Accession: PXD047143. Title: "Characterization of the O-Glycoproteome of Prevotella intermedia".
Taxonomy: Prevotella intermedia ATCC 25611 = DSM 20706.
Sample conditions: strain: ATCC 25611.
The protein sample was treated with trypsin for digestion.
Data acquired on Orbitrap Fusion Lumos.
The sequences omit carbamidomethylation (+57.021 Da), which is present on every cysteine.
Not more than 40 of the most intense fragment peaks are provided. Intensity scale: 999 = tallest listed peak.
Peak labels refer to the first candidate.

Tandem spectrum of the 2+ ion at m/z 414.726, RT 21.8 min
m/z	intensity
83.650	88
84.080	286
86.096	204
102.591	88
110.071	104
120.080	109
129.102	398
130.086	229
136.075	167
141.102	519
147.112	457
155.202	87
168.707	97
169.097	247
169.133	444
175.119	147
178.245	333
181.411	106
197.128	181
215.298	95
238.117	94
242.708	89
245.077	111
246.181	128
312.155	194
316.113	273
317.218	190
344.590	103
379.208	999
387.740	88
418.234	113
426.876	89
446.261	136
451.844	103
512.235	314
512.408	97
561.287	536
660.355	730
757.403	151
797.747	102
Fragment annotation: y1 (147.112); y2 (246.181); y3 (317.218); y4 (446.261); y5 (561.287); y6 (660.355); y7 (757.403); y7++ (379.208); b2 (169.097); b5 (512.235); y1-H2O (129.102); y1-NH3 (130.086); a2 (141.102); internal-PV-CO (169.133); internal-PV (197.128); internal-DE (245.077); internal-PVD (312.155); internal-DEA (316.113); Imm-K-NH3 (84.080)
ID: APVDEAVK
Certainty: secure, 99%
Chemical formula: C36H61N9O13
Theoretical neutral mass: 827.4389 Da
Explained intensity: 72%
Backbone bonds with an ion: 7 of 7